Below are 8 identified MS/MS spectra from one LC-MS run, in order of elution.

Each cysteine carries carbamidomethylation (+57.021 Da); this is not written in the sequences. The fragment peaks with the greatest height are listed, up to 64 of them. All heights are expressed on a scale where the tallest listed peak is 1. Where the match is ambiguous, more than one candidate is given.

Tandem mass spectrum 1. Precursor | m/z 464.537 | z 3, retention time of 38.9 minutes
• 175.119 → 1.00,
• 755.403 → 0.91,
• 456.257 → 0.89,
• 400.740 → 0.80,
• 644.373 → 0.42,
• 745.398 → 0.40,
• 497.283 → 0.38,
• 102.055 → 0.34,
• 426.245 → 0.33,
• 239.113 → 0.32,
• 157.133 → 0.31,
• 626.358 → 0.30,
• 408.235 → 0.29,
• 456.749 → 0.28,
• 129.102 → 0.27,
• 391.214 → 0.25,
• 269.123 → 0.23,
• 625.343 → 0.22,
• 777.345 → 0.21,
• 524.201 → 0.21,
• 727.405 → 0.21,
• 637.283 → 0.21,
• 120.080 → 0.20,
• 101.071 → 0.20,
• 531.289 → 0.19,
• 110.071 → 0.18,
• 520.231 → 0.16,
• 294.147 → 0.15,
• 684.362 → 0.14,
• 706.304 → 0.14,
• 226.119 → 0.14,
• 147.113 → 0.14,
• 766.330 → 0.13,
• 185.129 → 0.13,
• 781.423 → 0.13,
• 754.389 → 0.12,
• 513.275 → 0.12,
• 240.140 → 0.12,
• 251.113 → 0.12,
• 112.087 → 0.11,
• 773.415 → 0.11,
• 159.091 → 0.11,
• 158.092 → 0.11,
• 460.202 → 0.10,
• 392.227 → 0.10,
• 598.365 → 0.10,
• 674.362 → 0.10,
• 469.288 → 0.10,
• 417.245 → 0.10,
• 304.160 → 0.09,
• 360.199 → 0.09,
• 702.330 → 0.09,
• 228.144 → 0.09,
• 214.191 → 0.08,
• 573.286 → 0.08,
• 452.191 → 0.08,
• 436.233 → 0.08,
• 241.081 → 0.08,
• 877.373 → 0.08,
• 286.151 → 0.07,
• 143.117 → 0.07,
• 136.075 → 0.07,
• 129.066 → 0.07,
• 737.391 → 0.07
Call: M[+15.9949]GSSHVAWCANR
Estimated probability: 0.90
Also possible: n/a
Theoretical neutral mass: 1390.5870 Da | Intensity explained: 16% | Measured neutral mass: 1390.589 Da
Fragment matches:
110.071	imm H
112.087	imm R-17
158.092	y1-17
159.091	imm W
175.119	y1
360.199	y3
452.191	b5-64
520.231	y4
706.304	y5
777.345	y6
Likely interfering peptide: RAPTAQELDDM[+15.9949]K, charge 3, m/z 464.23; its peaks: y1 147.113, b2 228.144, y2 294.147, b4 426.245, b5 497.283, y4 524.201, b6 625.343, y5 637.283, y6 766.330

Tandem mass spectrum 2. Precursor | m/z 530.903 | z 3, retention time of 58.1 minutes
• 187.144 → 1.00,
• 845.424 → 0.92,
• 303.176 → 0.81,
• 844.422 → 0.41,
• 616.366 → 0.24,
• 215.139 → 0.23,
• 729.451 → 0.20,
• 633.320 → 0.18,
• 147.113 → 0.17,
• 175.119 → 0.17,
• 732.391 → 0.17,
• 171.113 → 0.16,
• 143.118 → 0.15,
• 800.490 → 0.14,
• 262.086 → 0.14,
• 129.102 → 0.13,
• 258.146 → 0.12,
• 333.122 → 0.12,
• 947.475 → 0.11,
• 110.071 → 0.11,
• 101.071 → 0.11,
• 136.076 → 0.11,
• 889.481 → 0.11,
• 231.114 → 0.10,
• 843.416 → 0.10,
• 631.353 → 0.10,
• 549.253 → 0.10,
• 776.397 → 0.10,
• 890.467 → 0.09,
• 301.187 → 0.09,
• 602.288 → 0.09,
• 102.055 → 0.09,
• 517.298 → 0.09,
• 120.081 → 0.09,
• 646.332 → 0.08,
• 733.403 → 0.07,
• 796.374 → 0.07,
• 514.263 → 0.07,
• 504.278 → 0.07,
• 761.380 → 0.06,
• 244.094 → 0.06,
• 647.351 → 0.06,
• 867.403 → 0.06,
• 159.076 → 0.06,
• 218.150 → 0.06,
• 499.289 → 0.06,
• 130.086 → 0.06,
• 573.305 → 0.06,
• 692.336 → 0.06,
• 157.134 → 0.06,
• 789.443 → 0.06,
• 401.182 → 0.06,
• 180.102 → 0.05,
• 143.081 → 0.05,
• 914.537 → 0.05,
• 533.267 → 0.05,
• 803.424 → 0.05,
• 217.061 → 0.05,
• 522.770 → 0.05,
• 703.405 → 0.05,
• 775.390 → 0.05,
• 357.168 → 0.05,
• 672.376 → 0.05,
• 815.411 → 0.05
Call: QFSMTEAGHTYYR
Estimated probability: 0.90
Also possible: n/a
Theoretical neutral mass: 1589.6933 Da | Intensity explained: 11% | Measured neutral mass: 1589.687 Da
Fragment matches:
101.071	a1
102.055	imm E
110.071	imm H
120.081	imm F
136.076	imm Y
175.119	y1
549.253	y9^2
602.288	y4
796.374	y6
867.403	y7
Likely interfering peptide: LGSAVESLER, charge 2, m/z 530.79; its peaks: b2 171.113, b3 258.146, y4 504.278, y5 633.320, y6 732.391, y7 803.424, y9 947.475

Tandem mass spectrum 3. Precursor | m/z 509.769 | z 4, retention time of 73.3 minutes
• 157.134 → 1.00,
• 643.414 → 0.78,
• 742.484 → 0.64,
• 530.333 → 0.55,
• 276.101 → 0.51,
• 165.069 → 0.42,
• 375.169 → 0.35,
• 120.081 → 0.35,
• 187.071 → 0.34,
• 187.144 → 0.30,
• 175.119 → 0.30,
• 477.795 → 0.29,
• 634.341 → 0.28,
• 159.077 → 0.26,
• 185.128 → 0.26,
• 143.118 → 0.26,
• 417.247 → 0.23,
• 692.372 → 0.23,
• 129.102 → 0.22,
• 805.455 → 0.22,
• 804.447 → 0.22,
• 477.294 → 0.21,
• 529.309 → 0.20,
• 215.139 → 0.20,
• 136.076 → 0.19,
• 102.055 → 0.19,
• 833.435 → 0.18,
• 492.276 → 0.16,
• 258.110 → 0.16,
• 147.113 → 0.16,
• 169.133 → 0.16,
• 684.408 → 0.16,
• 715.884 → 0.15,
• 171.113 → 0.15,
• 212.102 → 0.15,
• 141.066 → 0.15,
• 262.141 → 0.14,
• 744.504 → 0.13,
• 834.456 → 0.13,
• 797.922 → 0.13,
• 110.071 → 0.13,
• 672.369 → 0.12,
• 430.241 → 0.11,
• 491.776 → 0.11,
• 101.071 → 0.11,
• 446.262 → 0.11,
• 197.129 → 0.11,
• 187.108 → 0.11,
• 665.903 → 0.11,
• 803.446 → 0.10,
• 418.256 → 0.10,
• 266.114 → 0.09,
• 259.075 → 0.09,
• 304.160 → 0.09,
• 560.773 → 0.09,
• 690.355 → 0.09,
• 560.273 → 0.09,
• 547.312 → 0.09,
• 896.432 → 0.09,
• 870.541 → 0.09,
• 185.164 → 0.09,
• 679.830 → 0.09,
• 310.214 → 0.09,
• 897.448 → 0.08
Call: ALGEAAVQHHFAAVSTALDK
Estimated probability: 0.90
Also possible: n/a
Theoretical neutral mass: 2035.0487 Da | Intensity explained: 29% | Measured neutral mass: 2035.047 Da
Fragment matches:
101.071	imm Q
102.055	imm E
110.071	imm H
120.081	imm F
129.102	y1-18
147.113	y1
157.134	a2
185.128	b2
258.110	internal-GEA
262.141	y2
446.262	y4
547.312	y5
634.341	y6
797.922	y15^2
804.447	y8
805.455	y8+i
833.435	y16^2
Likely interfering peptide: M[+15.9949]QVILLER, charge 2, m/z 509.29; its peaks: y1 175.119, b2 276.101, y2 304.160, b3 375.169, y3 417.247, y4 530.333, y5 643.414, y6 742.484, y7 870.541

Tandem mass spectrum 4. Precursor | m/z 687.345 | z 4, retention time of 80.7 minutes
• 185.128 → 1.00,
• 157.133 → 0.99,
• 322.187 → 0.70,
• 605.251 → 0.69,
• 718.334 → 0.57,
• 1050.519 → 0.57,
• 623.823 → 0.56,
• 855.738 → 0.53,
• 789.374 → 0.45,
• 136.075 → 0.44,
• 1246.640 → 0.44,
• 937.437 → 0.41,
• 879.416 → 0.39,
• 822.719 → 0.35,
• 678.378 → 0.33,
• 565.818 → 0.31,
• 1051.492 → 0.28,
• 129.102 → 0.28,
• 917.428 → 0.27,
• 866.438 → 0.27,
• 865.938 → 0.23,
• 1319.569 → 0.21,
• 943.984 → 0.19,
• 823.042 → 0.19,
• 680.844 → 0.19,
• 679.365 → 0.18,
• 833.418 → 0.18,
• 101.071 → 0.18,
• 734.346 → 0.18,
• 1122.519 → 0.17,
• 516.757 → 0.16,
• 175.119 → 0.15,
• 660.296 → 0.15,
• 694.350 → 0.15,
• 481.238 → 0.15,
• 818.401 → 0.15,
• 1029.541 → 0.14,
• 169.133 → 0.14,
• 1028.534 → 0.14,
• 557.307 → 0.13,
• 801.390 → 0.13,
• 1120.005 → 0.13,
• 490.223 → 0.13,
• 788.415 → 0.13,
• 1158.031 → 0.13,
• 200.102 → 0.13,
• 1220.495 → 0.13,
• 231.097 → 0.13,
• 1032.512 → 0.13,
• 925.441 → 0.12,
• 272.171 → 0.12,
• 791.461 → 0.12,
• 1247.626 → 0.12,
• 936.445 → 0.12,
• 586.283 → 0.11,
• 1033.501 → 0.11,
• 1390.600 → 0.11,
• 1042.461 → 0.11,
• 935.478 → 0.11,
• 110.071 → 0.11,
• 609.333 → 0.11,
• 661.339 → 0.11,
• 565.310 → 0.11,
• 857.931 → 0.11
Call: NDKFTAGVQALGVKEDGVGAAIDDNNK
Estimated probability: 0.90
Also possible: n/a
Theoretical neutral mass: 2745.3570 Da | Intensity explained: 29% | Measured neutral mass: 2745.351 Da
Fragment matches:
101.071	imm Q
129.102	y1-18
200.102	internal-GAA
481.238	b9^2
490.223	y4
516.757	b10^2
605.251	y5
660.296	b6-17
718.334	y6
734.346	b7
789.374	y7
801.390	y16^2
833.418	b8
857.931	y17^2
865.938	b17^2
866.438	b17^2+i
917.428	y9
935.478	b19-17^2
943.984	b19^2
1032.512	b10
Likely interfering peptide: IAVGGIHTECSTYNPVLNEEKDFR, charge 4, m/z 688.09; its peaks: y1 175.119, b2 185.128, y2 322.187, y4 565.310, y5 694.350, y7 937.437, y8 1050.519, y10 1246.640

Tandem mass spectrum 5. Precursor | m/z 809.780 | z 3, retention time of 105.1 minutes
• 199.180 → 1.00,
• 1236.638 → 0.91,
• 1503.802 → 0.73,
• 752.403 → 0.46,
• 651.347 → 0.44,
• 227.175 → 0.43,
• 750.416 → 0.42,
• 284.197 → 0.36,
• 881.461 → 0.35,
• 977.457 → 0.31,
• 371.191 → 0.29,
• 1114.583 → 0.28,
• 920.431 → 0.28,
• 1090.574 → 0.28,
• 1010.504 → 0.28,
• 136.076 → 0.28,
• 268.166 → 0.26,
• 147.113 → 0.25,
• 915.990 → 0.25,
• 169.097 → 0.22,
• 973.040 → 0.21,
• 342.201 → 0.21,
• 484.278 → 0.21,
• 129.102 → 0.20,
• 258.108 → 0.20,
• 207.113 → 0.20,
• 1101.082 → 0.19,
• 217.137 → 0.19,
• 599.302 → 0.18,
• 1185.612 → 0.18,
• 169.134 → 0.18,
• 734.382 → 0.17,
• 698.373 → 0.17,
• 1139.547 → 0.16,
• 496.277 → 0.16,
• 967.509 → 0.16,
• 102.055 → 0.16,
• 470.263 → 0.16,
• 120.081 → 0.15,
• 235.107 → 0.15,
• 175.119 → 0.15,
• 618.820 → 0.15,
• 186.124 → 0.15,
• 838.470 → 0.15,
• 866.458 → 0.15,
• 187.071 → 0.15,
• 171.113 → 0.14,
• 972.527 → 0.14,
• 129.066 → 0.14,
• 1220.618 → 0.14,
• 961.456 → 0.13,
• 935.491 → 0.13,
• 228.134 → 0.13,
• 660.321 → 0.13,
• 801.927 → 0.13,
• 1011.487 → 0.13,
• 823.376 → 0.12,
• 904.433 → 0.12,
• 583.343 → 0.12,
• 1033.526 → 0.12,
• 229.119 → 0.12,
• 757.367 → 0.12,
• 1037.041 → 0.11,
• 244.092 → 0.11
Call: LLGAELVEVPAVPYKNPNNYVK
Estimated probability: 0.99
Also possible: n/a
Theoretical neutral mass: 2426.3209 Da | Intensity explained: 54% | Measured neutral mass: 2426.318 Da
Fragment matches:
102.055	imm E
129.066	internal-GA
129.102	y1-18
136.076	imm Y
147.113	y1
169.097	internal-PA
171.113	internal-LG
199.180	a2
227.175	b2
229.119	internal-VE
258.108	internal-GAE
268.166	internal-VPA
284.197	b3
342.201	internal-ELV
371.191	internal-LGAE
484.278	b5
618.820	y10^2
734.382	y6
752.403	y13^2
801.927	y14^2
838.470	b16-18^2
866.458	y15^2
915.990	y16^2
972.527	y17^2
1037.041	y18^2
1101.082	y20^2
1236.638	y10
1503.802	y13
Likely interfering peptide: QDRPM[+15.9949]LYGPTNEEMVTDIFR, charge 3, m/z 810.04; its peaks: y1 175.119, b2 244.092, y5 651.347, y6 750.416, b6 757.367, b7 920.431, b8 977.457

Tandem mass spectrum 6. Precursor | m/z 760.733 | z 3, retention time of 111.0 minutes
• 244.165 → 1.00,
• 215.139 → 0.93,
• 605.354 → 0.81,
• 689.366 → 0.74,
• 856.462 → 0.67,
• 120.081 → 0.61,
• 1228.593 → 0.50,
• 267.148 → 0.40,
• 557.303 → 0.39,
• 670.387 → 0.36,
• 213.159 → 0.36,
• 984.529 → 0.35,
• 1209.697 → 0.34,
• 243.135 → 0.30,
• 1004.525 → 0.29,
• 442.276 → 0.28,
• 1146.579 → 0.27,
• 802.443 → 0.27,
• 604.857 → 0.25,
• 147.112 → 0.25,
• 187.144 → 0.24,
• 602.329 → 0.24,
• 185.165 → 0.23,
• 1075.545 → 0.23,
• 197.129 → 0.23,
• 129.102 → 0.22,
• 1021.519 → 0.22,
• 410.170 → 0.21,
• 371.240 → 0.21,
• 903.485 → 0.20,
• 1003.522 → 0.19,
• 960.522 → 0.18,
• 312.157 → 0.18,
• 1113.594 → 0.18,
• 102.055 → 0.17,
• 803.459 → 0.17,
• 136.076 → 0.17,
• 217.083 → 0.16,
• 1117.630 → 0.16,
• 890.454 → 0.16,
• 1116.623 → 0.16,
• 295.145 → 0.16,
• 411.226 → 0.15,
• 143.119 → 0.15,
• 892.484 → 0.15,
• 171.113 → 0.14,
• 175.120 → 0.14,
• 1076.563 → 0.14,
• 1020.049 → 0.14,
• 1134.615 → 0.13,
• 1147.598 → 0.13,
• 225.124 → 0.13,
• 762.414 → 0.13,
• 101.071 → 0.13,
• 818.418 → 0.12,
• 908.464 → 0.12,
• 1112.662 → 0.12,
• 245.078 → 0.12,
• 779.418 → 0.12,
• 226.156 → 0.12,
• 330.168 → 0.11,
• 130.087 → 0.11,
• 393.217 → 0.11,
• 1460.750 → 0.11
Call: ELSVAEAHALIADGTISGGMIPK
Estimated probability: 0.99
Also possible: n/a
Theoretical neutral mass: 2279.1831 Da | Intensity explained: 45% | Measured neutral mass: 2279.177 Da
Fragment matches:
102.055	a1
129.102	y1-18
130.087	y1-17
143.119	internal-VA-28
147.112	y1
171.113	internal-VA
215.139	a2
225.124	b2-18
226.156	y2-18
243.135	b2
244.165	y2
312.157	b3-18
330.168	b3
393.217	y8-17^2
411.226	b4-18
602.329	y6
689.366	y7
802.443	y8
890.454	b9-18
903.485	y9
908.464	b9
960.522	y10
1003.522	b10-18
1021.519	b10
1075.545	y11
1116.623	b11-18
1117.630	b11-18+i
1134.615	b11
1146.579	y12
1460.750	b15-18

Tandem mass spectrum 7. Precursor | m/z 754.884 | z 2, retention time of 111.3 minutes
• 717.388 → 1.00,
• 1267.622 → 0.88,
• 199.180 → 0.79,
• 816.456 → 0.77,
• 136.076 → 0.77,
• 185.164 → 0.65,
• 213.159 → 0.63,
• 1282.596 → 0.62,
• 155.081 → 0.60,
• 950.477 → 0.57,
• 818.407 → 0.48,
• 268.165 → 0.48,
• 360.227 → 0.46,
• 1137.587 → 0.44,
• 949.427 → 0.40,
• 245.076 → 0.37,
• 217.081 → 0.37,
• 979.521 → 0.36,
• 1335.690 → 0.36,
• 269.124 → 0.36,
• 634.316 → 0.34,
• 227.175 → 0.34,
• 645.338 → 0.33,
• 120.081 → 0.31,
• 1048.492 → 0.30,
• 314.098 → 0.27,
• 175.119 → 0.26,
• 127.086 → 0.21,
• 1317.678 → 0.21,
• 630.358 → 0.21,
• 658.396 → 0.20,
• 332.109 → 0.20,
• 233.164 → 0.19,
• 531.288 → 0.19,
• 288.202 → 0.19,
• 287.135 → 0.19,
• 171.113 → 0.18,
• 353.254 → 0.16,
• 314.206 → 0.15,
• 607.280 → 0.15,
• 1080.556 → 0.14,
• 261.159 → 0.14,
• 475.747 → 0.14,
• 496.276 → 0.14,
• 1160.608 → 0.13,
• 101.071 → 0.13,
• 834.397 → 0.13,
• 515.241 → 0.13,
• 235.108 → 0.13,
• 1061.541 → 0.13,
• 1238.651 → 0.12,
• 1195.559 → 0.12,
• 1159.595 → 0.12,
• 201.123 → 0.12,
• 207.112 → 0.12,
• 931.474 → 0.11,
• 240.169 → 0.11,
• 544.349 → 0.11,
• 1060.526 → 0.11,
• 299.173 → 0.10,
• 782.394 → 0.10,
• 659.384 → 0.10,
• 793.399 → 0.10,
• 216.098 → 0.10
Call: LISFVDTAEEAWK
Estimated probability: 0.90
Also possible: n/a
Theoretical neutral mass: 1507.7559 Da | Intensity explained: 17% | Measured neutral mass: 1507.753 Da
Fragment matches:
120.081	imm F
199.180	a2
227.175	b2
314.206	b3
834.397	y7
949.427	y8
1048.492	y9
1195.559	y10
1282.596	y11
Likely interfering peptide: IVFIANPGNPTGTYVSVNEIR, charge 3, m/z 754.40; its peaks: y1 175.119, b2 213.159, y2 288.202, b3 360.227, y4 531.288, b5 544.349, y5 630.358, y6 717.388, y7 816.456, y8 979.521, y10 1137.587, y12 1335.690

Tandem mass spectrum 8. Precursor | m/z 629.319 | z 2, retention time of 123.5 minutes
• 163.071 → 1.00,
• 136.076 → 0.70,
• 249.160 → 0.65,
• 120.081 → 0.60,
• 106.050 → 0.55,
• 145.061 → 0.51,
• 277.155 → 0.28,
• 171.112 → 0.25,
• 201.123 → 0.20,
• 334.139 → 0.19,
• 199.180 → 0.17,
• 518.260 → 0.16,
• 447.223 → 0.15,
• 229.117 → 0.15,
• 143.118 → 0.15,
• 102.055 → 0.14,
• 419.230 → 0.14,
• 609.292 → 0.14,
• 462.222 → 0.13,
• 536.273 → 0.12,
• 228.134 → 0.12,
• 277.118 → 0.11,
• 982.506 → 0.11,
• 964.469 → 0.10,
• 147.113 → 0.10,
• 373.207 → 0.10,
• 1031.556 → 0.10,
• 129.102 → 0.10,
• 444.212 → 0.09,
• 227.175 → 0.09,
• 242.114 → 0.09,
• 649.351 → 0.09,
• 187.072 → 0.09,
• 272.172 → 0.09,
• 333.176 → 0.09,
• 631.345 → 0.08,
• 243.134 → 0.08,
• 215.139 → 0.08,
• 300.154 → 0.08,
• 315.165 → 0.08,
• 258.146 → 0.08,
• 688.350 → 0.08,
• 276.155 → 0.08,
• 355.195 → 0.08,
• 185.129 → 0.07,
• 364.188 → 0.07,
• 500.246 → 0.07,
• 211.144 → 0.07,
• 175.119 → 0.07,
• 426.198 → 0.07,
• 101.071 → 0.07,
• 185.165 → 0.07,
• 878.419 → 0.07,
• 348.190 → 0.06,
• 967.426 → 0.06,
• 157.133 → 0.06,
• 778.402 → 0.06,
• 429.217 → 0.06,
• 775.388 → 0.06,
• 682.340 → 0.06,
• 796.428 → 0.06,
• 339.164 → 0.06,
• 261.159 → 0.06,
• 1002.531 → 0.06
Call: YLSTALFEGLGS
Estimated probability: 0.99
Also possible: n/a
Theoretical neutral mass: 1256.6289 Da | Intensity explained: 77% | Measured neutral mass: 1256.623 Da
Fragment matches:
102.055	imm E
106.050	y1
120.081	imm F
136.076	imm Y
143.118	internal-GL-28
145.061	y2-18
157.133	internal-AL-28
163.071	y2
171.112	internal-GL
185.129	internal-AL
187.072	internal-EG
201.123	internal-LS
228.134	internal-GLG
249.160	a2
258.146	y3-18
261.159	internal-LF
276.155	y3
277.118	internal-FE
277.155	b2
300.154	internal-EGL
315.165	y4-18
333.176	y4
334.139	internal-FEG
364.188	b3
373.207	internal-LSTA
444.212	y5-18
447.223	b4-18
462.222	y5
518.260	b5-18
536.273	b5
609.292	y6
631.345	b6-18
649.351	b6
775.388	y8-18
778.402	b7-18
796.428	b7
964.469	b9-18

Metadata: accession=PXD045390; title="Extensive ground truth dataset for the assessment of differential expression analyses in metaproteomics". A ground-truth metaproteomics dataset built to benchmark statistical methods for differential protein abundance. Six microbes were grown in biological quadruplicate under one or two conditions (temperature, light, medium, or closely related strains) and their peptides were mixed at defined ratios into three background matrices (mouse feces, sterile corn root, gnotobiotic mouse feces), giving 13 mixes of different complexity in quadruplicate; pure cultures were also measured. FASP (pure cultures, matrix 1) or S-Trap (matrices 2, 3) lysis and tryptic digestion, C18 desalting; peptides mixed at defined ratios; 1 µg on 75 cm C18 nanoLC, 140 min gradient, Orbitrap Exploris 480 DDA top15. Digestion was done with trypsin. The instrument in this experiment was Orbitrap Exploris 480; ions were fragmented by HCD.